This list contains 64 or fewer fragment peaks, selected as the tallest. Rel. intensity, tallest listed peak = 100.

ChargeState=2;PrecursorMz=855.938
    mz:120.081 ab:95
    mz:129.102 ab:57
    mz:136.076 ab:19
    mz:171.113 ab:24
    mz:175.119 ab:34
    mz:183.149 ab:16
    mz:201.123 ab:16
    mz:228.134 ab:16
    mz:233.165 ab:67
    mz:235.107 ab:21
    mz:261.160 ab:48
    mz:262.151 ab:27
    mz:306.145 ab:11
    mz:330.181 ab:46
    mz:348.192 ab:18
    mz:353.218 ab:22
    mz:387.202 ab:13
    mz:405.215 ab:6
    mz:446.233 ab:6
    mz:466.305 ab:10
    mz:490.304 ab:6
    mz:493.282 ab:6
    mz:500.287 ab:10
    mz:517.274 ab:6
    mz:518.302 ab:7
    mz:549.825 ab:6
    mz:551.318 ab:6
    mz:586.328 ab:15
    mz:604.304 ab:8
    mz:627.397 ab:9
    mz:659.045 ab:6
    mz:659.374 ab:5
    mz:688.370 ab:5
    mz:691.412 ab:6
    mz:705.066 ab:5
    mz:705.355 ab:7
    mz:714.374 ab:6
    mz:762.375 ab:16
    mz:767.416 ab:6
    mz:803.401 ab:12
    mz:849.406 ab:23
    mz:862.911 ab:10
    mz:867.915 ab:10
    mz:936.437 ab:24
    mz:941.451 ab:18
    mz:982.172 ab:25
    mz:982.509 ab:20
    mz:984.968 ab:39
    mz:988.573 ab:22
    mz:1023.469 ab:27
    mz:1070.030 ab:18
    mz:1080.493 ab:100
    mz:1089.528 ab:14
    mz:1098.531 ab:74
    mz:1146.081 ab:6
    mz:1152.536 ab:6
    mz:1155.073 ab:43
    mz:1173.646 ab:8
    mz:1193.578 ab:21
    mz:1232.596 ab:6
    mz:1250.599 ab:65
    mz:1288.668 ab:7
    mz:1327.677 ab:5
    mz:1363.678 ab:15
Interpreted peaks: 175.119 = y1 | 446.233 = y4 | 517.274 = y5 | 604.304 = y6 | 705.355 = y7 | 762.375 = y8 | 849.406 = y9 | 936.437 = y10 | 1023.469 = y11 | 1080.493 = y12 | 1193.578 = y13 | 1250.599 = y14 | 1363.678 = y15 | 235.107 = b2 | 348.192 = b3 | 518.302 = b5 | 1232.596 = y14-18 | 330.181 = b3-18 | 500.287 = b5-18 | 490.304 = a5 | 171.113 = internal LG | 201.123 = internal SI | 228.134 = internal GLG | 120.081 = imm(F)
Candidate peptides:
#1 FSILGLGSSSGTSASSPR | 0.99
PTMs: none; Molecular formula: C72H119N21O27; Share of listed intensity explained: 46%; Cleavages seen: 14 of 17; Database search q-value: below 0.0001; Species: Mus musculus; Stretches of unproven order: F1-S2, S15-P17

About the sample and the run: Biological source: Mus musculus. Sample conditions: material: nuclear extract; extract: GFP-trap immunoprecipitate. Enzyme: trypsin. Mass spectrometer: Q Exactive HF-X. Fragmentation method: HCD.